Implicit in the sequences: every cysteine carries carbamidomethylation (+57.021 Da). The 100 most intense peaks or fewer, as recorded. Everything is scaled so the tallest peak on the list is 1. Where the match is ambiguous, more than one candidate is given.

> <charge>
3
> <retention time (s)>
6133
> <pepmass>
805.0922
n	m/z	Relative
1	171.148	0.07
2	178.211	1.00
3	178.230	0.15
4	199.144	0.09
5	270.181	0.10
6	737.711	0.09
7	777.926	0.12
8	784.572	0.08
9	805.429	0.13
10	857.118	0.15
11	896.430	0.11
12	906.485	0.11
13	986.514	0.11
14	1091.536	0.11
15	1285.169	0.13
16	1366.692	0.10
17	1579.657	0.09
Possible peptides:
1) VVAFGQWAGVAGM[Oxidation]INILHGMGLR [0.30]
2) VVAFGQWAGVAGMINILHGM[Oxidation]GLR [0.25]
Measured neutral mass: 2412.255 Da
Annotation (best match): 777.926 y15++ | 906.485 y17++ | 270.181 b3 | 199.144 b2 | 171.148 a2

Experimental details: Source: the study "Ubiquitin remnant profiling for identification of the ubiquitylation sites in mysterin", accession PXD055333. Source organism: Homo sapiens. Sample conditions: strain: HEK293T; material: cells; genotype: mysterin RING finger mutant (H4014N) overexpression; extract: K-ε-GG ubiquitin remnant peptide enrichment. Digestion: trypsin. The mass spectrometer used was Orbitrap Fusion Lumos, with HCD as the fragmentation method.